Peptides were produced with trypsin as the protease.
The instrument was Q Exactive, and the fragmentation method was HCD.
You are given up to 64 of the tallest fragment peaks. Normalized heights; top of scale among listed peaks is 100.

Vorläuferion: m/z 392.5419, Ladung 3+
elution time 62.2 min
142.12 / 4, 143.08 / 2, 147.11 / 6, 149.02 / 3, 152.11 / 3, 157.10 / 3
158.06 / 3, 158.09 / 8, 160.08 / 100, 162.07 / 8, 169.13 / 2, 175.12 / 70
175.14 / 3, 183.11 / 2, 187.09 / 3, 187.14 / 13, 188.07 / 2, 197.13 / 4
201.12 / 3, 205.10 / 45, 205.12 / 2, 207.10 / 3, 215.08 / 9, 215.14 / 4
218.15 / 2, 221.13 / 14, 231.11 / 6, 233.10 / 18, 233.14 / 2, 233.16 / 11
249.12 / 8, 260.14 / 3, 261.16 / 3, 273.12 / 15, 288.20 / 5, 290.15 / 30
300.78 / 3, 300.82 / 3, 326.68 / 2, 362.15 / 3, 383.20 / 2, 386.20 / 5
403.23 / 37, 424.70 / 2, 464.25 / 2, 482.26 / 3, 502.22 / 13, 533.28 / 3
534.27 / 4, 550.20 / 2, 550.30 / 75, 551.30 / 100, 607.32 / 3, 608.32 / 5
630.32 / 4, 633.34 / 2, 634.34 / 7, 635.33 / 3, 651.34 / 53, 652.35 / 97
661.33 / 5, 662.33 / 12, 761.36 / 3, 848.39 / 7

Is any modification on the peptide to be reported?
No modification to report.

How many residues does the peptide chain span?
10 residues long.

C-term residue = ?
R = arginine.

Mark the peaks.
175.12: y1 +R, 290.15: y2 +D, 502.22: y4 +PD, 630.32: y5 +K, 761.36: y6 +M, 848.39: y7 +S, 424.70: y7²⁺, 215.14: b2 +LT, 158.09: y1-NH3, 273.12: y2-NH3, 197.13: b2-H2O, 187.14: a2

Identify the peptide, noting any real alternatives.
LTLSMKPDDR
Estimated confidence: firm, 99%
Lower-ranked matches: none

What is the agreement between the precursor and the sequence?
m/z (calc) = 392.5411; error = +1.9 ppm.

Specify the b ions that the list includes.
b2.

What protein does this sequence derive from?
Presequence protease, mitochondrial (Pitrm1, A0A0G2K6D5), residues 499 to 508.

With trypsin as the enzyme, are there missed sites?
Missed cleavages: none.